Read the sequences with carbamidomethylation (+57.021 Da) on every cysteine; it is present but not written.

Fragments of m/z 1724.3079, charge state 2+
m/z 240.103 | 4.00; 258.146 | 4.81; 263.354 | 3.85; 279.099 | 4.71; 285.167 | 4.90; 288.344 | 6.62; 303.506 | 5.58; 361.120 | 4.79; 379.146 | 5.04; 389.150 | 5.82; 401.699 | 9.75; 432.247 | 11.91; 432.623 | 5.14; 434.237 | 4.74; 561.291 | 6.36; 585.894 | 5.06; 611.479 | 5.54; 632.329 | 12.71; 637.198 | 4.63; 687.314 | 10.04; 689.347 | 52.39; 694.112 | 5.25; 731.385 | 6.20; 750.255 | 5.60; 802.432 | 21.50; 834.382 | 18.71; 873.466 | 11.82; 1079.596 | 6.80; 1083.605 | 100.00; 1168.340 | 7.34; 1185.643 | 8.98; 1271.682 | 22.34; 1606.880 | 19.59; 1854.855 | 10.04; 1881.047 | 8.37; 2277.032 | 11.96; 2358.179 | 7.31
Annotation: 432.25 [y4], 561.29 [y5 +E], 632.33 [y6 +A], 689.35 [y7 +G], 802.43 [y8 +L], 873.47 [y9 +A], 1083.61 [y11 +PL], 1271.68 [y13 +ST], 687.31 [b7], 834.38 [b8 +F], 258.15 [y2-18], 361.12 [internal-ECA], 379.15 [internal-CAF], 389.15 [internal-VEC]
Candidate: AGVVECAFVESDVTECEFFSTPLALGAEGVEK, probability 0.90
Mods: only the fixed ones
Molecular formula: C151H231N35O53S2
Calculated monoisotopic mass: 3446.5898 Da
Error: +3.3 ppm
Cleavages seen: 10 of 31
Measured neutral mass: 3446.601 Da

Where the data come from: The sample was taken from Schistosoma mansoni. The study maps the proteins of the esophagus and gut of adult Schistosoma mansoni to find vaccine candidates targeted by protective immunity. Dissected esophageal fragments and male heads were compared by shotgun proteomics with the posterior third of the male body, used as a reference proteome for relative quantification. Sample conditions: material: esophageal fragment; time: adult, 45 days after mouse infection. Protease used: trypsin.